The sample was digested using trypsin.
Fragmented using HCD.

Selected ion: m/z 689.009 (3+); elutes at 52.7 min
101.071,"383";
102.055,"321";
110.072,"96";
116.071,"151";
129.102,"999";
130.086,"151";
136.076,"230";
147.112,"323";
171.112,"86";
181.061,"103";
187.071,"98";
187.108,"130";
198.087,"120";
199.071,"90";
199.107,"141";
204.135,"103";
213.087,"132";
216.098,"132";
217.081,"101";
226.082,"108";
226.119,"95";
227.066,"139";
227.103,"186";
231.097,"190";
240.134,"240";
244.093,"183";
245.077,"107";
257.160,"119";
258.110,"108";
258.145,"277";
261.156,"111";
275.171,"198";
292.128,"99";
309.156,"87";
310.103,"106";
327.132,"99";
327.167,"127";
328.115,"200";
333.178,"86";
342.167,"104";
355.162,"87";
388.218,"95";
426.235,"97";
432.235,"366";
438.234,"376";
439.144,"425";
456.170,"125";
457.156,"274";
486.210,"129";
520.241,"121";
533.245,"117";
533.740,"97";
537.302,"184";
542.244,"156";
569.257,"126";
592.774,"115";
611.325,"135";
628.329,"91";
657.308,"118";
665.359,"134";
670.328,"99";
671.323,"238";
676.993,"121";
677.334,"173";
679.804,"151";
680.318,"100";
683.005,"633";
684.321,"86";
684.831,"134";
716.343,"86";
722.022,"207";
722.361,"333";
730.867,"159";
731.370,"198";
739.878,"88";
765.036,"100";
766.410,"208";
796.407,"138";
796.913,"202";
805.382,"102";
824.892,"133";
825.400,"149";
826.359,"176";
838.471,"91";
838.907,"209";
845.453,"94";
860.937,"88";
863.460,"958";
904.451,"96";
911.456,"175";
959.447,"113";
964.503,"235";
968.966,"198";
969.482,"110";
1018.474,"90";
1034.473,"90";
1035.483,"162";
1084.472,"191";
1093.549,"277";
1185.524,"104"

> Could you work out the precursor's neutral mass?
Take the m/z, subtract 1.00728, multiply what remains by 3, and you get 2064.005 Da.

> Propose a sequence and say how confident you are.
QDTELQEKETPTQVYQK 0.99

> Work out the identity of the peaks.
m/z 101.071: a1
m/z 102.055: immonium E
m/z 129.102: y1-H2O
m/z 130.086: y1-NH3
m/z 136.076: immonium Y
m/z 147.112: y1
m/z 171.112: int. TP-CO
m/z 199.071: int. DT-H2O
m/z 199.107: int. TP
m/z 213.087: int. TE-H2O
m/z 216.098: a2
m/z 217.081: int. DT
m/z 226.082: b2-H2O
m/z 227.066: b2-NH3
m/z 231.097: int. TE
m/z 244.093: b2
m/z 257.160: y2-H2O
m/z 258.110: int. QE
m/z 258.145: y2-NH3
m/z 275.171: y2
m/z 292.128: int. YQ
m/z 309.156: int. PTQ-H2O
m/z 327.132: b3-H2O
m/z 327.167: int. PTQ
m/z 328.115: b3-NH3
m/z 426.235: int. PTQV
m/z 432.235: y7^2+
m/z 438.234: y3
m/z 456.170: b4-H2O
m/z 457.156: b4-NH3
m/z 537.302: y4
m/z 542.244: b9-H2O^2+
m/z 569.257: b5-H2O
m/z 592.774: b10-H2O^2+
m/z 611.325: y10^2+
m/z 665.359: y5
m/z 683.005: precursor-H2O^3+
m/z 730.867: y12-H2O^2+
m/z 731.370: y12-NH3^2+
m/z 739.878: y12^2+
m/z 766.410: y6
m/z 805.382: b14-H2O^2+
m/z 826.359: b7-H2O
m/z 845.453: y7-H2O
m/z 860.937: y14^2+
m/z 863.460: y7
m/z 911.456: y15^2+
m/z 964.503: y8
m/z 968.966: y16^2+
m/z 1084.472: b9-NH3
m/z 1093.549: y9
m/z 1185.524: b10-NH3

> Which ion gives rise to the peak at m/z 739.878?
m/z 739.878 is y12^2+: the last 12 residues (QEKETPTQVYQK), charge 2+.

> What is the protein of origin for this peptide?
Centrosomal protein of 170 kDa (CEP170, Q5SW79), residues 673 to 689.